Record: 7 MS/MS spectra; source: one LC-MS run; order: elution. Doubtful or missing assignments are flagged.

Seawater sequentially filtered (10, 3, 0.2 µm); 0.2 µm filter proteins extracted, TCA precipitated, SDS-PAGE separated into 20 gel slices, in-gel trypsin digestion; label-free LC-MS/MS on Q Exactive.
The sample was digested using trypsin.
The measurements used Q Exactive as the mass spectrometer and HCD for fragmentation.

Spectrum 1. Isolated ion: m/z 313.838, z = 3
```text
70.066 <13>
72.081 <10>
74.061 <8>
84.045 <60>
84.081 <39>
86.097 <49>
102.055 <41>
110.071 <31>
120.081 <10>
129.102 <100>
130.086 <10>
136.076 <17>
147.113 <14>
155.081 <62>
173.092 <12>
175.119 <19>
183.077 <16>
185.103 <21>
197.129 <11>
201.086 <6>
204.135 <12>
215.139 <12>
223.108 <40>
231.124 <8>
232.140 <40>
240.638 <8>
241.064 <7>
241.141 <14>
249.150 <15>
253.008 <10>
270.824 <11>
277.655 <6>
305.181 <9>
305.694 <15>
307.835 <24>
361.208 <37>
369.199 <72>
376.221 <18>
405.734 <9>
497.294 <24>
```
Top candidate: EAEIKHGR (0.65) or EAELKHGR (0.30)
Mass alone cannot separate the I and L versions.
Interpreted peaks (top candidate):
```text
70.066 <13> [n/a]
72.081 <10> [n/a]
74.061 <8> [n/a]
84.045 <60> [E-H2O immonium]
84.081 <39> [K-NH3 immonium]
86.097 <49> [L/I immonium]
102.055 <41> [a1]
110.071 <31> [H immonium]
120.081 <10> [n/a]
129.102 <100> [n/a]
130.086 <10> [n/a]
136.076 <17> [n/a]
147.113 <14> [n/a]
155.081 <62> [n/a]
173.092 <12> [a2]
175.119 <19> [y1]
183.077 <16> [b2-H2O]
185.103 <21> [y3(2+)]
197.129 <11> [n/a]
201.086 <6> [b2]
204.135 <12> [n/a]
215.139 <12> [n/a]
223.108 <40> [n/a]
231.124 <8> [n/a]
232.140 <40> [y2]
240.638 <8> [y4-NH3(2+)]
241.064 <7> [n/a]
241.141 <14> [n/a]
249.150 <15> [y4(2+)]
253.008 <10> [n/a]
270.824 <11> [y7(3+)]
277.655 <6> [n/a]
305.181 <9> [n/a]
305.694 <15> [y5(2+)]
307.835 <24> [precursor-H2O(3+)]
361.208 <37> [y6-H2O(2+)]
369.199 <72> [y3]
376.221 <18> [n/a]
405.734 <9> [y7(2+)]
497.294 <24> [y4]
```

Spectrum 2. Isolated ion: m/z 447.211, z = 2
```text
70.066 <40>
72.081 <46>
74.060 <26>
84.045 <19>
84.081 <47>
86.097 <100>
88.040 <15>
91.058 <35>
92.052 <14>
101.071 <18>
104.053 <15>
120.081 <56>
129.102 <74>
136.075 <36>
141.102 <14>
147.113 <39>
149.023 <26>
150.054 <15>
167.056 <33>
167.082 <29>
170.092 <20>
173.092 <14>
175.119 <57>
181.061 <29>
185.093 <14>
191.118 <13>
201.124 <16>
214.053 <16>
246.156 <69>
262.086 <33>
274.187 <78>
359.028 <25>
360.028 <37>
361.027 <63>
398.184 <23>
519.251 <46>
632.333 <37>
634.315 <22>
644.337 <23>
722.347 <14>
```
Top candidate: NM(ox)LSADAR (0.70)
Interpreted peaks:
```text
70.066 <40> [n/a]
72.081 <46> [n/a]
74.060 <26> [n/a]
84.045 <19> [n/a]
84.081 <47> [n/a]
86.097 <100> [L/I immonium]
88.040 <15> [D immonium]
91.058 <35> [n/a]
92.052 <14> [n/a]
101.071 <18> [n/a]
104.053 <15> [M immonium]
120.081 <56> [n/a]
129.102 <74> [n/a]
136.075 <36> [n/a]
141.102 <14> [n/a]
147.113 <39> [n/a]
149.023 <26> [n/a]
150.054 <15> [n/a]
167.056 <33> [n/a]
167.082 <29> [n/a]
170.092 <20> [n/a]
173.092 <14> [n/a]
175.119 <57> [y1]
181.061 <29> [n/a]
185.093 <14> [n/a]
191.118 <13> [n/a]
201.124 <16> [n/a]
214.053 <16> [n/a]
246.156 <69> [y2]
262.086 <33> [b2]
274.187 <78> [n/a]
359.028 <25> [n/a]
360.028 <37> [n/a]
361.027 <63> [n/a]
398.184 <23> [n/a]
519.251 <46> [y5]
632.333 <37> [y6]
634.315 <22> [n/a]
644.337 <23> [n/a]
722.347 <14> [n/a]
```

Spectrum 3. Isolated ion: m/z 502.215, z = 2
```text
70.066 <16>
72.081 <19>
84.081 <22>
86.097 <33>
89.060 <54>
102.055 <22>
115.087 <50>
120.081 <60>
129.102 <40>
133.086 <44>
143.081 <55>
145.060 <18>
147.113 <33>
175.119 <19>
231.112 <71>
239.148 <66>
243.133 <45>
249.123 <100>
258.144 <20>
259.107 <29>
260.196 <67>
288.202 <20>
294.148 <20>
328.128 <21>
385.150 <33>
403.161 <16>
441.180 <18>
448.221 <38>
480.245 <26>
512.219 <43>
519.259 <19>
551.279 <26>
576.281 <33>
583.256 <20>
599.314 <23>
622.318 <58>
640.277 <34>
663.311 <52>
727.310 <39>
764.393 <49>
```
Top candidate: TFGDAAM(ox)M(ox)K (0.95)
Intensity explained: 34%
Order taken from the database: T1-F2, G3-D4
Interpreted peaks:
```text
70.066 <16> [n/a]
72.081 <19> [n/a]
84.081 <22> [K-NH3 immonium]
86.097 <33> [n/a]
89.060 <54> [n/a]
102.055 <22> [n/a]
115.087 <50> [n/a]
120.081 <60> [F immonium]
129.102 <40> [y1-H2O]
133.086 <44> [n/a]
143.081 <55> [n/a]
145.060 <18> [n/a]
147.113 <33> [y1]
175.119 <19> [n/a]
231.112 <71> [b2-H2O]
239.148 <66> [n/a]
243.133 <45> [n/a]
249.123 <100> [b2]
258.144 <20> [n/a]
259.107 <29> [n/a]
260.196 <67> [n/a]
288.202 <20> [n/a]
294.148 <20> [y2]
328.128 <21> [n/a]
385.150 <33> [n/a]
403.161 <16> [b4-H2O]
441.180 <18> [y3]
448.221 <38> [y4-CH4SO]
480.245 <26> [n/a]
512.219 <43> [y4]
519.259 <19> [y5-CH4SO]
551.279 <26> [n/a]
576.281 <33> [n/a]
583.256 <20> [y5]
599.314 <23> [n/a]
622.318 <58> [n/a]
640.277 <34> [n/a]
663.311 <52> [n/a]
727.310 <39> [n/a]
764.393 <49> [n/a]
```

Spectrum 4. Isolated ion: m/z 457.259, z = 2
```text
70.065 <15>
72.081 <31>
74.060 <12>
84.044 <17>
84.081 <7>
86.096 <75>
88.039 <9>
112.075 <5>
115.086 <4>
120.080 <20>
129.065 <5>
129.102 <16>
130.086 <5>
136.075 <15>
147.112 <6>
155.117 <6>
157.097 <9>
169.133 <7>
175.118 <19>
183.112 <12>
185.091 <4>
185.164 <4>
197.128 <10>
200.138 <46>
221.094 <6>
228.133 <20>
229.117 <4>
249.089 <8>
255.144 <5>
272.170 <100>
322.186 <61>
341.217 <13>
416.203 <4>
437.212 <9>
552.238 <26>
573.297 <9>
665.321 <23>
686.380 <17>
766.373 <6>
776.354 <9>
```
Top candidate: NLLVSDPR (0.55)
Interpreted peaks:
```text
70.065 <15> [P immonium]
72.081 <31> [V immonium]
74.060 <12> [n/a]
84.044 <17> [n/a]
84.081 <7> [n/a]
86.096 <75> [L/I immonium]
88.039 <9> [D immonium]
112.075 <5> [n/a]
115.086 <4> [n/a]
120.080 <20> [n/a]
129.065 <5> [n/a]
129.102 <16> [n/a]
130.086 <5> [n/a]
136.075 <15> [n/a]
147.112 <6> [n/a]
155.117 <6> [n/a]
157.097 <9> [n/a]
169.133 <7> [n/a]
175.118 <19> [y1]
183.112 <12> [n/a]
185.091 <4> [n/a]
185.164 <4> [n/a]
197.128 <10> [n/a]
200.138 <46> [a2]
221.094 <6> [n/a]
228.133 <20> [b2]
229.117 <4> [n/a]
249.089 <8> [n/a]
255.144 <5> [y2-NH3]
272.170 <100> [y2]
322.186 <61> [n/a]
341.217 <13> [b3]
416.203 <4> [n/a]
437.212 <9> [n/a]
552.238 <26> [n/a]
573.297 <9> [y5]
665.321 <23> [n/a]
686.380 <17> [y6]
766.373 <6> [n/a]
776.354 <9> [n/a]
```

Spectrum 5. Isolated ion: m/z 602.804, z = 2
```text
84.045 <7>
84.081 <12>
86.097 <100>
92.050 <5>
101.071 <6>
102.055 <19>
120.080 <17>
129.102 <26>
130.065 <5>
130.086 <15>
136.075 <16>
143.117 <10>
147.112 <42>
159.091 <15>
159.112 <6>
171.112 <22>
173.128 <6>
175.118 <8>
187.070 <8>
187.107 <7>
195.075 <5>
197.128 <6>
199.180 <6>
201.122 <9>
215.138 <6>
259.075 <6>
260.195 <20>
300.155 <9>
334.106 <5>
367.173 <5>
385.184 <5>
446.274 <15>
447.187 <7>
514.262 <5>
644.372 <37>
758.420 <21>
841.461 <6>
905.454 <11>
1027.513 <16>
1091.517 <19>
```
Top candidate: no confident match

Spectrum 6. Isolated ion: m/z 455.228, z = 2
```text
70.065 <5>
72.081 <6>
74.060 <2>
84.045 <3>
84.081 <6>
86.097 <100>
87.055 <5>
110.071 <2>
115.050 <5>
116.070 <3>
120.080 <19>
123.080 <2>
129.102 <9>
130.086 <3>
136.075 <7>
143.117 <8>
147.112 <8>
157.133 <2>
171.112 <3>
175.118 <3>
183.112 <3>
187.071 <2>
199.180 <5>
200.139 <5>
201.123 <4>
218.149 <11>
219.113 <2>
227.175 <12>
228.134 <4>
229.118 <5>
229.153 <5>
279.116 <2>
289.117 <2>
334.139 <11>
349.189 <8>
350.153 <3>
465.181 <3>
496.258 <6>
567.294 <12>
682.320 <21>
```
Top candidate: unassigned

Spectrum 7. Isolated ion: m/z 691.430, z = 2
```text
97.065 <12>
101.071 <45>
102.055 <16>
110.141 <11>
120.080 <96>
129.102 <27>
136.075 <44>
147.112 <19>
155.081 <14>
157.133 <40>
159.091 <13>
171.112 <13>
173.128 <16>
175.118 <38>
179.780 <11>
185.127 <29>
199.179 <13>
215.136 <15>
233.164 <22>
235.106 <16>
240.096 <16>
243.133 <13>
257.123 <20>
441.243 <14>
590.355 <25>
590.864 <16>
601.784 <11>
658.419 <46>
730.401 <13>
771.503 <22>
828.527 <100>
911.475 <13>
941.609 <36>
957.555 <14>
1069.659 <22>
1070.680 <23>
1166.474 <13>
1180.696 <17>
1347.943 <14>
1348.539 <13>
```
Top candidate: ALQQLGLGVTLIR (0.99)
Intensity explained: 50%
Order taken from the database: A1-L2, G8-I12
Interpreted peaks:
```text
97.065 <12> [n/a]
101.071 <45> [Q immonium]
102.055 <16> [n/a]
110.141 <11> [n/a]
120.080 <96> [n/a]
129.102 <27> [n/a]
136.075 <44> [n/a]
147.112 <19> [n/a]
155.081 <14> [n/a]
157.133 <40> [a2]
159.091 <13> [n/a]
171.112 <13> [int LG]
173.128 <16> [n/a]
175.118 <38> [y1]
179.780 <11> [n/a]
185.127 <29> [b2]
199.179 <13> [n/a]
215.136 <15> [int TL]
233.164 <22> [n/a]
235.106 <16> [n/a]
240.096 <16> [n/a]
243.133 <13> [n/a]
257.123 <20> [int QQ]
441.243 <14> [b4]
590.355 <25> [y11-H2O(2+)]
590.864 <16> [n/a]
601.784 <11> [n/a]
658.419 <46> [y6]
730.401 <13> [n/a]
771.503 <22> [y7]
828.527 <100> [y8]
911.475 <13> [n/a]
941.609 <36> [y9]
957.555 <14> [n/a]
1069.659 <22> [y10]
1070.680 <23> [n/a]
1166.474 <13> [n/a]
1180.696 <17> [y11-NH3]
1347.943 <14> [n/a]
1348.539 <13> [n/a]
```